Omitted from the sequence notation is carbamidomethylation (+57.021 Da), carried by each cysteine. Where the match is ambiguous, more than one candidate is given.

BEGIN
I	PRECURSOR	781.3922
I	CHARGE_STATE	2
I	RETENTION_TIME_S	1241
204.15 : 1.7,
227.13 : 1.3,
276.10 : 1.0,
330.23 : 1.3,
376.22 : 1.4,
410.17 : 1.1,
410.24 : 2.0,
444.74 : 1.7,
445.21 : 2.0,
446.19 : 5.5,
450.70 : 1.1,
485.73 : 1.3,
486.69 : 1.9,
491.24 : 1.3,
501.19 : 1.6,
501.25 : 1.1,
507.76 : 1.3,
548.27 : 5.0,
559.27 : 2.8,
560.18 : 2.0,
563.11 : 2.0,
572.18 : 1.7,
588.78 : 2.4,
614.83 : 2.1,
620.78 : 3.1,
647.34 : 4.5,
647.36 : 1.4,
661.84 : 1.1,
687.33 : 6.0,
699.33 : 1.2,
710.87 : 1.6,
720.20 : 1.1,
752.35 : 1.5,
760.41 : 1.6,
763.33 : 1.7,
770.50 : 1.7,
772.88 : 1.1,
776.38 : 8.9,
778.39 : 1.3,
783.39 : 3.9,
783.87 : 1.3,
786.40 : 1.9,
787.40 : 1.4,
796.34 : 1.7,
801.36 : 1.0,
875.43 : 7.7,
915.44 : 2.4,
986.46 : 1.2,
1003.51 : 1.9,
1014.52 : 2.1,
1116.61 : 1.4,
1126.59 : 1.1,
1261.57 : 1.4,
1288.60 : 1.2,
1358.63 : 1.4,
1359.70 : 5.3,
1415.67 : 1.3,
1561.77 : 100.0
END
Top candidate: SDDKLQVEVGDTAGK [0.99]
Calculated mass: 1560.7631 Da
Precursor error: +4.3 ppm
Cleavages seen: 11 of 14
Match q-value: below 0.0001
Source protein: ABC transporter, periplasmic substrate-binding protein (BruAb2_0952, Q576V0)
Species: Brucella abortus
Identified fragments:
1561.77	precursor
776.38	y8
687.33	b6
446.19	b4
1359.70	y13
548.27	y6
647.34	y7
559.27	b5
915.44	b8
1014.52	b9
786.40	b7
1003.51	y10
1358.63	b13
376.22	y4
1116.61	y11
491.24	y5
507.76	b9++
1415.67	b14
699.33	b14-H2O++
772.88	precursor-NH3++

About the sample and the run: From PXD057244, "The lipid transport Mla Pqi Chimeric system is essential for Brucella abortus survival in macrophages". Sample from Brucella abortus. Sample conditions: material: cell lysate; extract: Strep-tag affinity pull-down of MpcA (MagStrep XT beads). The digesting enzyme was trypsin. Spectrometer: timsTOF Pro.